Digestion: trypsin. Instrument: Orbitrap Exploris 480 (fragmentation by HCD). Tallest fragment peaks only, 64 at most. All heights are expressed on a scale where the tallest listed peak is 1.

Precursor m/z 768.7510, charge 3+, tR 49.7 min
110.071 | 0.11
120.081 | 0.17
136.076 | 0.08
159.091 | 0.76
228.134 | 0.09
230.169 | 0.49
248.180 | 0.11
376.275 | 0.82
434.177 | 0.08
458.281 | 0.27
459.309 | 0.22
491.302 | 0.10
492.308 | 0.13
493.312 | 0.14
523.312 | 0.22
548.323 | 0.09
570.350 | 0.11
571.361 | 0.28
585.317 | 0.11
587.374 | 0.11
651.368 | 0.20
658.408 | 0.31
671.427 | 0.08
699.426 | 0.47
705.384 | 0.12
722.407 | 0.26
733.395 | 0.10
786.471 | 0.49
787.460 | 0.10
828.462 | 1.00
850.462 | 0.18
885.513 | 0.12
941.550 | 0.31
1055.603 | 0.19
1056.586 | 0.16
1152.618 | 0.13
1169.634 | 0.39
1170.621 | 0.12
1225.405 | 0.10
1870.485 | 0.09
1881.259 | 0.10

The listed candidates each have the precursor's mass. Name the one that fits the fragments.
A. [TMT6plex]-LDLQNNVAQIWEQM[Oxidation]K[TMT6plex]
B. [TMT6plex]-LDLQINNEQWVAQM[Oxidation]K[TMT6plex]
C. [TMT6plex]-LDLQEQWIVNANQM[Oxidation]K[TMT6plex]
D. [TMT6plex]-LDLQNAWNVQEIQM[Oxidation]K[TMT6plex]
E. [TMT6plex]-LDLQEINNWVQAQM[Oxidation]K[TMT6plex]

E, i.e. [TMT6plex]-LDLQEINNWVQAQM[Oxidation]K[TMT6plex]. Looking at matched b and y ions, we get 6 for A, 8 for B, 7 for C, 6 for D and 12 for E.

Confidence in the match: very strong
Peaks accounted for: {"159.091": "imm W", "228.134": "int IN", "230.169": "cleaved tag", "376.275": "y_1", "458.281": "b_2", "459.309": "y_2-CH4SO", "523.312": "y_2", "571.361": "b_3", "587.374": "y_3-CH4SO", "651.368": "y_3", "658.408": "y_4-CH4SO", "671.427": "a_4", "699.426": "b_4", "705.384": "y_4-NH3", "722.407": "y_4", "786.471": "y_5-CH4SO", "828.462": "b_5", "850.462": "y_5", "941.550": "b_6", "1055.603": "b_7", "1152.618": "b_8-NH3", "1169.634": "b_8"}